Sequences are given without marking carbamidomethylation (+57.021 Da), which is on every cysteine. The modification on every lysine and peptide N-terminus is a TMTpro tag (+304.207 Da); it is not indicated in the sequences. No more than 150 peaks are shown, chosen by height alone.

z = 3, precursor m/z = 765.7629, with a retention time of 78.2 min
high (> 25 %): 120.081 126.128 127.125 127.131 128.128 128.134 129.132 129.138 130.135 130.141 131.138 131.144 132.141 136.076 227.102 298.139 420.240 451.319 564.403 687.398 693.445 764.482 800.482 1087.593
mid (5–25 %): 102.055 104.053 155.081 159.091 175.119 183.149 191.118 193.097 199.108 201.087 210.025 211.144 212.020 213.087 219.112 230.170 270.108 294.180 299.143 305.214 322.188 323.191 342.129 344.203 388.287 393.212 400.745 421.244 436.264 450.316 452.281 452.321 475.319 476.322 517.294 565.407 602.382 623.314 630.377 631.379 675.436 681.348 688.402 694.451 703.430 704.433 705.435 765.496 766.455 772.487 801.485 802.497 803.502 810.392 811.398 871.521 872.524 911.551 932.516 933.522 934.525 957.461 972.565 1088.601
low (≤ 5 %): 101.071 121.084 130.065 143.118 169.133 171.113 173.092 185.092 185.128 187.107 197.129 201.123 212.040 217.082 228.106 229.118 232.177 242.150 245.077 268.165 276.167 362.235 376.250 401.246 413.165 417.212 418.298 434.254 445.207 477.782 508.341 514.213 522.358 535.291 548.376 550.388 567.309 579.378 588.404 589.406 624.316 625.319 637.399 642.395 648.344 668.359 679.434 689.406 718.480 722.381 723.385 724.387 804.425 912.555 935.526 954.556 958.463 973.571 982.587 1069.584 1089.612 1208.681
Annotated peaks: y1 = 451.319 | y2 = 564.403 | y3 = 693.445 | y5 = 911.551 | y6 = 982.587 | y8 = 1208.681 | b1 = 420.240 | b2 = 517.294 | b3 = 630.377 | b4 = 687.398 | b5 = 800.482 | b6 = 871.521 | b7 = 972.565 | b8 = 1087.593 | y3-H2O = 675.436 | b7-H2O = 954.556 | b8-H2O = 1069.584 | a3 = 602.382 | a5 = 772.487 | internal-LG-CO = 143.118 | internal-AT-H2O = 155.081 | internal-LG = 171.113 | internal-AT = 173.092 | internal-PL-CO = 183.149 | internal-DP-CO = 185.092 | internal-LA = 185.128 | internal-AF-CO = 191.118 | internal-PE-CO = 199.108 | internal-EA = 201.087 | internal-PL = 211.144 | internal-DP = 213.087 | internal-TD = 217.082 | internal-AF = 219.112 | internal-PE = 227.102 | internal-GLA = 242.150 | internal-PLG = 268.165 | internal-PEA = 298.139 | internal-DPE = 342.129 | internal-DPEA = 413.165 | internal-PEAF = 445.207 | immonium E = 102.055 | immonium F = 120.081 | whole tag = 305.214 | reporter ion = 126.128 | reporter ion = 127.125 | reporter ion = 127.131 | reporter ion = 128.128 | reporter ion = 128.134 | reporter ion = 129.132 | reporter ion = 129.138 | reporter ion = 130.135 | reporter ion = 130.141 | reporter ion = 131.138 | reporter ion = 131.144 | reporter ion = 132.141 | immonium F M+1 = 121.084 | internal-PE M+1 = 228.106 | internal-PEA M+1 = 299.143 | b1 M+1 = 421.244 | y1 M+1 = 452.321 | y2 M+1 = 565.407 | b3 M+1 = 631.379 | b4 M+1 = 688.402 | b4 M+2 = 689.406 | y3 M+1 = 694.451 | b5 M+1 = 801.485 | b6 M+1 = 872.524 | y5 M+1 = 912.555 | b7 M+1 = 973.571 | b8 M+1 = 1088.601 | b8 M+2 = 1089.612
Sequences that fit:
1) DPLGLATDPEAFAELK (secure)
Molecular formula: C92[13C]14H169N19[15N]4O32 | Calculated monoisotopic mass: 2294.2655 Da | Intensity explained: 74% | Precursor neutral mass: 2294.267 Da | Residues the ladder does not order: P9-E10, F12-A13

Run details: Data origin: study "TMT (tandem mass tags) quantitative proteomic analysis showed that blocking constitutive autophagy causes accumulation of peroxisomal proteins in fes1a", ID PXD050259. Species: Arabidopsis thaliana. The sample: material: seedlings; medium: MS solid medium. enzyme=trypsin. MS instrument: Q Exactive HF | fragmentation: HCD.